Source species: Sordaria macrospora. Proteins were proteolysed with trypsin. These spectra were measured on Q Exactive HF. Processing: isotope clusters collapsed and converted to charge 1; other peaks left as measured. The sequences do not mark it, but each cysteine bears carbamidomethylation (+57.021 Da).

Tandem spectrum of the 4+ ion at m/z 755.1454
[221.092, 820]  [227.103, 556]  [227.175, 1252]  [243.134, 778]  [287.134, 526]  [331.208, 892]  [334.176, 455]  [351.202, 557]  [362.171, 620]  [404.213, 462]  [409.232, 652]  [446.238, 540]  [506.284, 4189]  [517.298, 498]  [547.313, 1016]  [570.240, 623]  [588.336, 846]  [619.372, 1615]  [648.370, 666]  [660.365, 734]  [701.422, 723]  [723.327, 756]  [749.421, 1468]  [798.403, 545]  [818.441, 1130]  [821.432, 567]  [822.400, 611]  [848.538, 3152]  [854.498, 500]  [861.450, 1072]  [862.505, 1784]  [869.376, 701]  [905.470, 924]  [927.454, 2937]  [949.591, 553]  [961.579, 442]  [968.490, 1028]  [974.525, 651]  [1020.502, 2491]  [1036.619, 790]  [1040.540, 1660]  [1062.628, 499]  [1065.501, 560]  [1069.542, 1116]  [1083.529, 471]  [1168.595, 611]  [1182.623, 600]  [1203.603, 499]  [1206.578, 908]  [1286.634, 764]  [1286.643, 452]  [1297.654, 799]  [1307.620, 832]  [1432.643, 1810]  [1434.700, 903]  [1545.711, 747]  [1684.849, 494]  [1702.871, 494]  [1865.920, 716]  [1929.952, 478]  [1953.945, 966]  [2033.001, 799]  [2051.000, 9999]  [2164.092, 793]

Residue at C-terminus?
That is arginine (R).

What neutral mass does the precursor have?
The value is 3016.552 Da, the product of (m/z − 1.00728) and 4.

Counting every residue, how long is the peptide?
27 residues.

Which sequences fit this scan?
IIIEVNTAIPSFDGLHDITFSDLPPHR 99%

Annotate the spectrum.
- 409.232: y3
- 506.284: y4
- 619.372: y5
- 821.432: y7
- 968.490: y8
- 1069.542: y9
- 1182.623: y10
- 1297.654: y11
- 1434.700: y12
- 1953.945: y17
- 2051.000: y18
- 2164.092: y19
- 1168.595: y21++
- 227.175: b2
- 854.498: b8
- 2033.001: y18-H2O
- 287.134: internal-NTA

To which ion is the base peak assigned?
m/z 2051.000 = y18; the last 18 residues (PSFDGLHDITFSDLPPHR), charge 1+.

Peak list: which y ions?
y3, y4, y5, y7, y8, y9, y10, y11, y12, y17, y18, y19 and y21.

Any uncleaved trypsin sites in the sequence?
It has none.

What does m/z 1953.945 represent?
You are looking at y17 at m/z 1953.945, which corresponds to the last 17 residues (SFDGLHDITFSDLPPHR), charge 1+.